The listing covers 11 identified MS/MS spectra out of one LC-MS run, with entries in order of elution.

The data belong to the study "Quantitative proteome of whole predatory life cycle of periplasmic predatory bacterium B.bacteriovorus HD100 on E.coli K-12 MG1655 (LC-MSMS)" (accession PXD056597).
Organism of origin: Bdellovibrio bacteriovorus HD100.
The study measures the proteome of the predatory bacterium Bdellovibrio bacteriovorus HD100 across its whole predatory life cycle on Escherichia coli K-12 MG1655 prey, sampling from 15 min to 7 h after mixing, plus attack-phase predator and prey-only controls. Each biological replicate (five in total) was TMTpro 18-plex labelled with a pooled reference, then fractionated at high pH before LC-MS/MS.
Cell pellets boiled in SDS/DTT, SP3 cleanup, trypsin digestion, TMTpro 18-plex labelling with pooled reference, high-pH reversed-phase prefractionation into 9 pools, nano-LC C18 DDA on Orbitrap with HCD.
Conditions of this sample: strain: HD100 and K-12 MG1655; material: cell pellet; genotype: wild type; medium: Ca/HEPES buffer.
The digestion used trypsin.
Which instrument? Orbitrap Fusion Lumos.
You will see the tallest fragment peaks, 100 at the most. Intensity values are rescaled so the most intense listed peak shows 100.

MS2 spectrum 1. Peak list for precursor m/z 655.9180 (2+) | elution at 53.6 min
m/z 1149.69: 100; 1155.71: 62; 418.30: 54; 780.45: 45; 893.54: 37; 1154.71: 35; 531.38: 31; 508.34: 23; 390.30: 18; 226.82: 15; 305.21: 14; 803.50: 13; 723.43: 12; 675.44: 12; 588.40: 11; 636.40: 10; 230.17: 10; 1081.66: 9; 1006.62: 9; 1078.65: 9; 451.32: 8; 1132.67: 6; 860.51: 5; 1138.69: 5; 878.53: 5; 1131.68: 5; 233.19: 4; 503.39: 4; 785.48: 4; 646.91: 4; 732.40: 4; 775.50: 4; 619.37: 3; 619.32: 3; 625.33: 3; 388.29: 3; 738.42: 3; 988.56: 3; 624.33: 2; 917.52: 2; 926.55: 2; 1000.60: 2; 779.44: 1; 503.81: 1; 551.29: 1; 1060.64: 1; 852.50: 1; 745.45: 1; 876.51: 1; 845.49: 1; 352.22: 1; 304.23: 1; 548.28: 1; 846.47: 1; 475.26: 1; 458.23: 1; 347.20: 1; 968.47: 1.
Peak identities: 451.32 is y1 | 508.34 is y2 | 636.40 is y3 | 723.43 is y4 | 780.45 is y5 | 893.54 is y6 | 418.30 is b1 | 531.38 is b2 | 588.40 is b3 | 675.44 is b4 | 803.50 is b5 | 860.51 is b6 | 619.37 is y3-17 | 876.51 is y6-17 | 785.48 is b5-18 | 390.30 is a1 | 503.39 is a2 | 775.50 is a5 | 646.91 is parent-18^2 | 305.21 is whole tag
Peptide: (tmtpro)-LIGSQGK(tmtpro) (99%)
Share of listed intensity explained: 50% | Stretches of unproven order: none

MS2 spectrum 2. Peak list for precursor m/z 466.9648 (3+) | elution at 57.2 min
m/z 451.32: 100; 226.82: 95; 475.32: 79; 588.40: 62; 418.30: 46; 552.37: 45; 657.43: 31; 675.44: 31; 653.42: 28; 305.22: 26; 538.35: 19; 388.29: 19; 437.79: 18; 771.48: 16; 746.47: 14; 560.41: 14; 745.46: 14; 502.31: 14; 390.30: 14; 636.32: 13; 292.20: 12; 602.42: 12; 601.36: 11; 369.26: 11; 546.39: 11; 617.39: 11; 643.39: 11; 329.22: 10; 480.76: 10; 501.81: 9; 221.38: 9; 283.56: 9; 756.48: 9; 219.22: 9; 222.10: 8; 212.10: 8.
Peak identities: 451.32 is y1 | 552.37 is y2 | 653.42 is y3 | 418.30 is b1 | 475.32 is b2 | 588.40 is b3 | 675.44 is b4 | 746.47 is b5 | 657.43 is b4-18 | 390.30 is a1 | 560.41 is a3 | 305.22 is whole tag
Peptide: (tmtpro)-IGISATTK(tmtpro) (99%)
Share of listed intensity explained: 57% | Stretches of unproven order: none

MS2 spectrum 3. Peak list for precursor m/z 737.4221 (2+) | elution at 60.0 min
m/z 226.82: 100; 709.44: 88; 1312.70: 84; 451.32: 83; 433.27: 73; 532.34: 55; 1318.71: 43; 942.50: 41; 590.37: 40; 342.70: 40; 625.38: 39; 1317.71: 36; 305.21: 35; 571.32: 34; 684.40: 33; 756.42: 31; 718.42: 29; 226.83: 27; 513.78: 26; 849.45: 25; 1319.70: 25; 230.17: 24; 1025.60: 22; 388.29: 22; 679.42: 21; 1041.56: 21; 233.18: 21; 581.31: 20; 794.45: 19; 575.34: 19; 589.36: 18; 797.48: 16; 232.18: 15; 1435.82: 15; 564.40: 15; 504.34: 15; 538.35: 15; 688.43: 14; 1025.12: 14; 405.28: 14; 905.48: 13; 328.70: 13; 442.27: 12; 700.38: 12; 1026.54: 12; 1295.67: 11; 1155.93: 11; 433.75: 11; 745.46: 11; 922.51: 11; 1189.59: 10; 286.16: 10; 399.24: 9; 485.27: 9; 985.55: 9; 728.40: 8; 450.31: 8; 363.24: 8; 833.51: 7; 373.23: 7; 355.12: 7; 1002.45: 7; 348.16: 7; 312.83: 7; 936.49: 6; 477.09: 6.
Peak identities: 451.32 is y1 | 538.35 is y2 | 625.38 is y3 | 756.42 is y4 | 942.50 is y5 | 1041.56 is y6 | 433.27 is b1 | 532.34 is b2 | 718.42 is b3 | 849.45 is b4 | 936.49 is b5 | 405.28 is a1 | 504.34 is a2 | 305.21 is whole tag
Peptide: (tmtpro)-QVWMSSK(tmtpro) (99%)
Share of listed intensity explained: 31% | Stretches of unproven order: none

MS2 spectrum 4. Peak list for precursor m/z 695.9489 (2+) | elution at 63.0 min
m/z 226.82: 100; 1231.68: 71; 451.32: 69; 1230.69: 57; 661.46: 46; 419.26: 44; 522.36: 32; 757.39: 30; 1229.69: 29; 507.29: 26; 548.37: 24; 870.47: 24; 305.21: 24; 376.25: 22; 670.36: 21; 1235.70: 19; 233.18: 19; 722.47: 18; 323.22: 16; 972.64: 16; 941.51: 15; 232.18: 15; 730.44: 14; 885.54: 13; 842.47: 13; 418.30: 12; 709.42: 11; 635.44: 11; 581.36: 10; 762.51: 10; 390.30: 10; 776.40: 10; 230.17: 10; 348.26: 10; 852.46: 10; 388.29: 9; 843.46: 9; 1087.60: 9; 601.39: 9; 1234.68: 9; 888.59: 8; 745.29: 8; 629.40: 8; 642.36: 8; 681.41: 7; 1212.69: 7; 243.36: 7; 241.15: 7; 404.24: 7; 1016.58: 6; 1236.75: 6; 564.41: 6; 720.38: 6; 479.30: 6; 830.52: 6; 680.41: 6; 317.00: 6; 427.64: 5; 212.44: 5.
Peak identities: 451.32 is y1 | 564.41 is y2 | 661.46 is y3 | 762.51 is y4 | 972.64 is y6 | 419.26 is b1 | 629.40 is b3 | 730.44 is b4 | 601.39 is a3 | 305.21 is whole tag
Peptide: (tmtpro)-NPLTPIK(tmtpro) (98%)
Share of listed intensity explained: 23% | Stretches of unproven order: P2-L3
Likely also present: (tmtpro)-AMYSIAK(tmtpro), charge 2, m/z 696.41; its peaks: 507.29 is b2 | 522.36 is y2 | 635.44 is y3 | 670.36 is b3 | 722.47 is y4 | 757.39 is b4 | 870.47 is b5 | 885.54 is y5 | 941.51 is b6 | 1016.58 is y6

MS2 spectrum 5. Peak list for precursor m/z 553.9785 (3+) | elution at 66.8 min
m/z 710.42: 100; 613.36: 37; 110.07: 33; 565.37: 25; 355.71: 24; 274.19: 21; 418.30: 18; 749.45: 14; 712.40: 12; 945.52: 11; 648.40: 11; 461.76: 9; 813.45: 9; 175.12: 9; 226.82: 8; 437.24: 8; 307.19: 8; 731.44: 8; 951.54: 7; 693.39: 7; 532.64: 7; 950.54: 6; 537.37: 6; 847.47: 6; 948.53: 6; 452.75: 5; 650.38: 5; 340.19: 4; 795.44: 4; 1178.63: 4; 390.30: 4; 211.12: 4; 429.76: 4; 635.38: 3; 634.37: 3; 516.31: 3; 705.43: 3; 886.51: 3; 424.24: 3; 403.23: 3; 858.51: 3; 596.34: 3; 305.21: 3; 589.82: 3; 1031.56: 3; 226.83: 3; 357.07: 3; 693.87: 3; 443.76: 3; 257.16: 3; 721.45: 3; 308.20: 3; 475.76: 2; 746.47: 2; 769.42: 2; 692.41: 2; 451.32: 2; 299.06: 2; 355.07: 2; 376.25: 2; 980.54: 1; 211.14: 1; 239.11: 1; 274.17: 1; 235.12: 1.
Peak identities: 175.12 is y1 | 274.19 is y2 | 403.23 is y3 | 516.31 is y4 | 613.36 is y5 | 307.19 is y5^2 | 710.42 is y6 | 355.71 is y6^2 | 847.47 is y7 | 424.24 is y7^2 | 948.53 is y8 | 418.30 is b1 | 565.37 is b2 | 712.40 is b3 | 813.45 is b4 | 475.76 is b5^2 | 693.87 is b9^2 | 257.16 is y2-17 | 596.34 is y5-17 | 692.41 is y6-18 | 693.39 is y6-17 | 1031.56 is y9-64 | 1178.63 is y10-64 | 648.40 is b3-64 | 749.45 is b4-64 | 795.44 is b4-18 | 886.51 is b5-64 | 390.30 is a1 | 537.37 is a2 | 532.64 is parent-64^3 | 211.12 is internal TH-28 | 211.14 is internal PL | 235.12 is internal HP | 239.11 is internal TH | 308.20 is internal PPL | 340.19 is internal PLE | 437.24 is internal PPLE | 110.07 is imm. H | 305.21 is whole tag
Peptide: (tmtpro)-LFM(ox)THPPLEVR (99%)
Share of listed intensity explained: 80% | Stretches of unproven order: none

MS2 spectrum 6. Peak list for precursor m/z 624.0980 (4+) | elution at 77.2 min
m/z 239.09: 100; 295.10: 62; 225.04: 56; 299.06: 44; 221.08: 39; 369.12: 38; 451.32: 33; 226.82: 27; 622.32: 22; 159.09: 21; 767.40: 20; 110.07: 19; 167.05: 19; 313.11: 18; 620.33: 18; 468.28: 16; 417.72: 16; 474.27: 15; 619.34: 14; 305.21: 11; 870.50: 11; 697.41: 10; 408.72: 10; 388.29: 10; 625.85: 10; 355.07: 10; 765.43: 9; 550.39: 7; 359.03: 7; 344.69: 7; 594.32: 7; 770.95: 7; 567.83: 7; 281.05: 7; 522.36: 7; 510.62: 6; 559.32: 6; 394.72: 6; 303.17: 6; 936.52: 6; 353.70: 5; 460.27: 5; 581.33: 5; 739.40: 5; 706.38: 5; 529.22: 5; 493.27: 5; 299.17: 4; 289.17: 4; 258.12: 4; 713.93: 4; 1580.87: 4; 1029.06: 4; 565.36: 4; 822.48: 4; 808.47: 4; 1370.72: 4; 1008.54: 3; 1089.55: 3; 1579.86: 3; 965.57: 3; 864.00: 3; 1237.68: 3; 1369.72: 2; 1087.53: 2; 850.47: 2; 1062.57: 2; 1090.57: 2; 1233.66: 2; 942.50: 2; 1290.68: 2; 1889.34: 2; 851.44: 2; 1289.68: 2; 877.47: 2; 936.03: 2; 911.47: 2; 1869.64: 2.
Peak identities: 451.32 is y1 | 550.39 is y2 | 808.47 is y4 | 713.93 is y6^2 | 770.95 is y7^2 | 620.33 is b3 | 767.40 is b4 | 739.40 is a4 | 159.09 is imm. W | 305.21 is whole tag
Peptide: (tmtpro)-SNNFWNWK(tmtpro)EEVK(tmtpro) (90%)
Share of listed intensity explained: 15% | Stretches of unproven order: S1-N3, W7-K8

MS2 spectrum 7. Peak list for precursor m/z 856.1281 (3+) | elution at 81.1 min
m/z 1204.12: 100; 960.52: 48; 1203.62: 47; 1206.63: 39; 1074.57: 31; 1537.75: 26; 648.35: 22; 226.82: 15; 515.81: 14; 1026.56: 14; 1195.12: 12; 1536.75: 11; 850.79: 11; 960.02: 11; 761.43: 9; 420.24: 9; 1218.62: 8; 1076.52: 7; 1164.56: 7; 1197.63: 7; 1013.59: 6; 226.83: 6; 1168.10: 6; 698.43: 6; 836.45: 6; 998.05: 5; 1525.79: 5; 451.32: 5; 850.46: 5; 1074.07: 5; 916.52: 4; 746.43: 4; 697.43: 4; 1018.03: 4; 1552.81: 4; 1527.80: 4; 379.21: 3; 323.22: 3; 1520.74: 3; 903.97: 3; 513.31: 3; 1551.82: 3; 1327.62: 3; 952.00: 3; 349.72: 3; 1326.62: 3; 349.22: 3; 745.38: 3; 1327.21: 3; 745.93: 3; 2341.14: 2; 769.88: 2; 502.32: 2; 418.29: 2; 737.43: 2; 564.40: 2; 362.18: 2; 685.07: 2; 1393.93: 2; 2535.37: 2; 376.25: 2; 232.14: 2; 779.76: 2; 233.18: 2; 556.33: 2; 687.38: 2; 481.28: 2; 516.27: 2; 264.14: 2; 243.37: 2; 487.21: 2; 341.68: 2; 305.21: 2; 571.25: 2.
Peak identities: 232.14 is y2 | 379.21 is y3 | 516.27 is y4 | 1076.52 is y10 | 1326.62 is y12 | 1536.75 is y14 | 960.02 is y17^2 | 1074.07 is y19^2 | 420.24 is b1 | 648.35 is b3 | 761.43 is b4 | 515.81 is b6^2 | 745.93 is b10^2 | 1168.10 is b18^2 | 362.18 is y3-17 | 1013.59 is b6-17 | 850.46 is parent-17^3 | 305.21 is whole tag | 746.43 is b10^2+i | 850.79 is parent-17^3+i | 1327.62 is y12+i
Peptide: (tmtpro)-DLDLLRPIYSPTAAYGHFGR (90%)
Share of listed intensity explained: 23% | Stretches of unproven order: L2-D3, L5-R6, P7-I8, Y9-S10, P11-G16, G19-R20

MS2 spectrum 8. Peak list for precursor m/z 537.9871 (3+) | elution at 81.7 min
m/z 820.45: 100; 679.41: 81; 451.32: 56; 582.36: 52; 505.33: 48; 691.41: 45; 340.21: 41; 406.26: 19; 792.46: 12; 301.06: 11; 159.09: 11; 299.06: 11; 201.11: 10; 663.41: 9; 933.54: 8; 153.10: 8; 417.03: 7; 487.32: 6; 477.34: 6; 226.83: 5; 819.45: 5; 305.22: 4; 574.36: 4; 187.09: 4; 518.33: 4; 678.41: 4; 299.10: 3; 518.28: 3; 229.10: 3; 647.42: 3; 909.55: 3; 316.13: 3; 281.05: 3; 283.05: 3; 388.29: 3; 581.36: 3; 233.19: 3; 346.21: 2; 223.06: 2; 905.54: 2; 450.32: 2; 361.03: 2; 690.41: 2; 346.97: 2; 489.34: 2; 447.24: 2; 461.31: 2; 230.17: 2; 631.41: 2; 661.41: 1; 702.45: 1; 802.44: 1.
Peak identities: 451.32 is y1 | 582.36 is y2 | 679.41 is y3 | 340.21 is y3^2 | 406.26 is b1 | 505.33 is b2 | 691.41 is b3 | 820.45 is b4 | 933.54 is b5 | 661.41 is y3-18 | 487.32 is b2-18 | 802.44 is b4-18 | 477.34 is a2 | 663.41 is a3 | 792.46 is a4 | 905.54 is a5 | 201.11 is internal PM-28 | 229.10 is internal PM | 316.13 is internal WE | 159.09 is imm. W | 305.22 is whole tag
Peptide: (tmtpro)-TVWEIPMK(tmtpro) (99%)
Share of listed intensity explained: 83% | Stretches of unproven order: none

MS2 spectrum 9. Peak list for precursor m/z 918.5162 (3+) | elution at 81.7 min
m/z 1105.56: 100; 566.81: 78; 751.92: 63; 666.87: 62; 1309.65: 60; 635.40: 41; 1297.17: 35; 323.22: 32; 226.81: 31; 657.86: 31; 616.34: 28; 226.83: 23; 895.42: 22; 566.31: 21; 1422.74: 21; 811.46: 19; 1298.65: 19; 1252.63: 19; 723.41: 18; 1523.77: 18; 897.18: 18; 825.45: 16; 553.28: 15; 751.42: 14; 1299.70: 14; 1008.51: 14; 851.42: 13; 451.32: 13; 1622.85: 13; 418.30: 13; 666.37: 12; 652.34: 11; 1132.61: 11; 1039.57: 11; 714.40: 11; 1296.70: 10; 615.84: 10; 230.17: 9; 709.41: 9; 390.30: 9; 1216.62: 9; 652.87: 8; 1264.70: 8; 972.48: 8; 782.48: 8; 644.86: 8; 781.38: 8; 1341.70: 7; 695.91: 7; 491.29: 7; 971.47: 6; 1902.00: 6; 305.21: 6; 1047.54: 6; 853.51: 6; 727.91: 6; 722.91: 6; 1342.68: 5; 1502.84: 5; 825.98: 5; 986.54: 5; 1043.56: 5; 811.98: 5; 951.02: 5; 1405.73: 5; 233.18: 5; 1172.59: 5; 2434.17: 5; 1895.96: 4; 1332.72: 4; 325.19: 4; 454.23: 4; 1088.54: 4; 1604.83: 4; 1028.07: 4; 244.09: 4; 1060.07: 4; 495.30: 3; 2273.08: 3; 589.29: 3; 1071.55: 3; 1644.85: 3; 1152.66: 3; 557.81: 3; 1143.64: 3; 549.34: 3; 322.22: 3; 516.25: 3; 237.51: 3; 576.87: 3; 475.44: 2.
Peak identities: 451.32 is y1 | 635.40 is y3 | 782.48 is y4 | 853.51 is y5 | 1039.57 is y7 | 1152.66 is y8 | 418.30 is b1 | 727.91 is b8^2 | 951.02 is b12^2 | 986.54 is b13^2 | 1060.07 is b14^2 | 390.30 is a1 | 897.18 is parent-64^3 | 305.21 is whole tag
Peptide: (tmtpro)-IM(ox)AGVDK(tmtpro)DFLGEAFPSK(tmtpro) (90%)
Share of listed intensity explained: 12% | Stretches of unproven order: M2-D8, G11-E12, P15-S16

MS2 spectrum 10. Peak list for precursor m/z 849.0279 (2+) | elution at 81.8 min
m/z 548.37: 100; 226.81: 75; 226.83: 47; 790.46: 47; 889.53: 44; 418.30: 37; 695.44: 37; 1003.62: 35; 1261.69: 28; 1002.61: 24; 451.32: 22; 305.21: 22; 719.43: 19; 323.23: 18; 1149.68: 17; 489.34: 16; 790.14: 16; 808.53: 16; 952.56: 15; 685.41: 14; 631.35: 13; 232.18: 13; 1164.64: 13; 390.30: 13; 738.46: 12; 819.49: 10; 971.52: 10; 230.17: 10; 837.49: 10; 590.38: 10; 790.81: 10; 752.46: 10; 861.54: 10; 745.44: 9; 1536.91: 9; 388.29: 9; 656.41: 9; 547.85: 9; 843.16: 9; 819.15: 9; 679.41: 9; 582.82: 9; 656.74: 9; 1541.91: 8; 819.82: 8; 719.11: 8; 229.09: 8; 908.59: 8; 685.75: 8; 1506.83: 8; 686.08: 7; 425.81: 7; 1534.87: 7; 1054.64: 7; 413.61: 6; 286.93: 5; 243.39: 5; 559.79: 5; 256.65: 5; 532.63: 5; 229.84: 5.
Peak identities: 451.32 is y1 | 548.37 is y2 | 695.44 is y3 | 808.53 is y4 | 418.30 is b1 | 489.34 is b2 | 590.38 is b3 | 719.43 is b4 | 790.46 is b5 | 889.53 is b6 | 1002.61 is b7 | 1149.68 is b8 | 390.30 is a1 | 861.54 is a6 | 305.21 is whole tag
Peptide: (tmtpro)-IATEAVLFPK(tmtpro) (99%)
Share of listed intensity explained: 43% | Stretches of unproven order: none

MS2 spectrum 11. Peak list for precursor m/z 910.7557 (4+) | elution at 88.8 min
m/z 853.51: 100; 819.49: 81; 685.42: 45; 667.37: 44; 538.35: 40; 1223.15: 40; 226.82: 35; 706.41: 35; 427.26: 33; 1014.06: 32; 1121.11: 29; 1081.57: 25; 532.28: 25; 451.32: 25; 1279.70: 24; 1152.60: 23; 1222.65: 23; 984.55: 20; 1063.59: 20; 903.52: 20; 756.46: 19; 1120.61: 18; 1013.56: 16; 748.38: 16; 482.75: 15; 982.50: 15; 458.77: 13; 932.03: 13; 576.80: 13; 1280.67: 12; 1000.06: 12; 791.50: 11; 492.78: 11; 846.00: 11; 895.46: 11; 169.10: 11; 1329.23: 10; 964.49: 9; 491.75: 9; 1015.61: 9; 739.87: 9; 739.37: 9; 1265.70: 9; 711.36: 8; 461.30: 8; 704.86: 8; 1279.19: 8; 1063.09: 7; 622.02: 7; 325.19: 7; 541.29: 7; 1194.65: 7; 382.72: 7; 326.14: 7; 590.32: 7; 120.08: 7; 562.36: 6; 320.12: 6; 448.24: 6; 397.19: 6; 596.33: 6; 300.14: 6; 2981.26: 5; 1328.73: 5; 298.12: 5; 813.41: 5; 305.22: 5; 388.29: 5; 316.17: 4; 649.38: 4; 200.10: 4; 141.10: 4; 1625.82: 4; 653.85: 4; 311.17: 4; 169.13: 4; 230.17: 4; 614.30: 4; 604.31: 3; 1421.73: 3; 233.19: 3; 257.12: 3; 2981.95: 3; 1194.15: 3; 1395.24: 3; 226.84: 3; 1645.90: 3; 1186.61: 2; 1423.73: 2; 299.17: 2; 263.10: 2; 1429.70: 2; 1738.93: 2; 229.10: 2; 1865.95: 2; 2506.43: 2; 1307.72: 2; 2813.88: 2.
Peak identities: 451.32 is y1 | 538.35 is y2 | 685.42 is y3 | 756.46 is y4 | 853.51 is y5 | 427.26 is y5^2 | 984.55 is y6 | 492.78 is y6^2 | 461.30 is b2 | 562.36 is b3 | 649.38 is b4 | 706.41 is b5 | 819.49 is b6 | 1015.61 is b8 | 846.00 is b11^2 | 903.52 is b12^2 | 932.03 is b13^2 | 1013.56 is b14^2 | 1063.09 is b15^2 | 1120.61 is b16^2 | 1194.15 is b17^2 | 1222.65 is b18^2 | 1279.19 is b19^2 | 1328.73 is b20^2 | 791.50 is a6 | 141.10 is internal PA-28 | 169.10 is internal PA | 229.10 is internal MP | 263.10 is internal DF | 300.14 is internal MPA | 316.17 is internal PAF | 320.12 is internal DFG | 325.19 is internal PVQ | 120.08 is imm. F | 305.22 is whole tag | 1014.06 is b14^2+i | 1121.11 is b16^2+i | 1194.65 is b17^2+i | 1223.15 is b18^2+i | 1329.23 is b20^2+i
Peptide: (tmtpro)-GVTSGLPVQDK(tmtpro)DGYVDFGLVMPAFSK(tmtpro) (99%)
Share of listed intensity explained: 59% | Stretches of unproven order: G1-V2, P7-V8, Q9-K11